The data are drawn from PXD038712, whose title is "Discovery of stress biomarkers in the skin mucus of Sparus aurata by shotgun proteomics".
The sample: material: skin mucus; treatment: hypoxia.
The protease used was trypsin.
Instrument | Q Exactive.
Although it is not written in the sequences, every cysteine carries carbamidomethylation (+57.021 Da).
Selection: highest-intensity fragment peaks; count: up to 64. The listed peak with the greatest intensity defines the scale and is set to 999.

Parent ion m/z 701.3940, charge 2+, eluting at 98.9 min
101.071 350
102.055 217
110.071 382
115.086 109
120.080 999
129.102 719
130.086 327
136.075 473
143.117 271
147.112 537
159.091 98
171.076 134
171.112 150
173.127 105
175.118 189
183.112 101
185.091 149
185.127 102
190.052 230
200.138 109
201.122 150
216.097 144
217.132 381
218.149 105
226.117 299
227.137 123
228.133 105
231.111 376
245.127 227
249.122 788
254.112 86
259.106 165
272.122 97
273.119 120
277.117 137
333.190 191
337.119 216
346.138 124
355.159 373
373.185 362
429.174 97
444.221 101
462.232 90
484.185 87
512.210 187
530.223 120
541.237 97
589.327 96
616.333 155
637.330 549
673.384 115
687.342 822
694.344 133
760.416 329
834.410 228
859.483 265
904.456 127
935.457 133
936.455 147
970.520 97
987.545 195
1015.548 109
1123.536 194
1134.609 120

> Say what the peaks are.
ion	m/z
y1	147.112
y6	673.384
y7	760.416
y8	859.483
y9	987.545
y10	1134.609
y11^2	616.333
b2	171.112
y1-18	129.102
y1-17	130.086
y9-17	970.520
a2	143.117
int(SGQ)	273.119
int(PFQ)	373.185
int(FQVS)	462.232
imm Q	101.071
imm E	102.055
imm F	120.080

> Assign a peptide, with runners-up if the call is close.
GLPFQVSGQEIVK (confidence 0.90)

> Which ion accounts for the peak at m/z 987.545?
You are looking at y9 at m/z 987.545, which corresponds to the last 9 residues (QVSGQEIVK), charge 1+.